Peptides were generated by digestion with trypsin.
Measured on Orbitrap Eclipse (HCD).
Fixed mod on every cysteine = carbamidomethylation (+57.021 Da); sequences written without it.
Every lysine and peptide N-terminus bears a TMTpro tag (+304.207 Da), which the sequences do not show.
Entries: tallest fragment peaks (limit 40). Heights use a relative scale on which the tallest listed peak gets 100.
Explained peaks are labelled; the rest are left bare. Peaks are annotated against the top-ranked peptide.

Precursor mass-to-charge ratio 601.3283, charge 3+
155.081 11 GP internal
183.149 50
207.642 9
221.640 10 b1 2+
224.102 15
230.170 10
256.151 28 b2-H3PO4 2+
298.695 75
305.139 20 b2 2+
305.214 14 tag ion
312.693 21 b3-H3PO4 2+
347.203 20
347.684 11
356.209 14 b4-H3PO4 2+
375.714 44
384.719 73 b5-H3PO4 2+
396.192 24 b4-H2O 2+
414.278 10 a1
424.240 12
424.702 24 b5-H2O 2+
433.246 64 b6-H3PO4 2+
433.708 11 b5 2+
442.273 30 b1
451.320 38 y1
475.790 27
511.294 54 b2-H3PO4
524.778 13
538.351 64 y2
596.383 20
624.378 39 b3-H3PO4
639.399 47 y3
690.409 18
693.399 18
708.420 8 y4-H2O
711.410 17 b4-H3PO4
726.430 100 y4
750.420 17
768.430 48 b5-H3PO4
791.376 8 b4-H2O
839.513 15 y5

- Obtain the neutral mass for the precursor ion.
  The expression (m/z − 1.00728) × 3 evaluates to 1800.963 Da.

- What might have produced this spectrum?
  HS[Phospho]ISGPISTSK
How sure: firm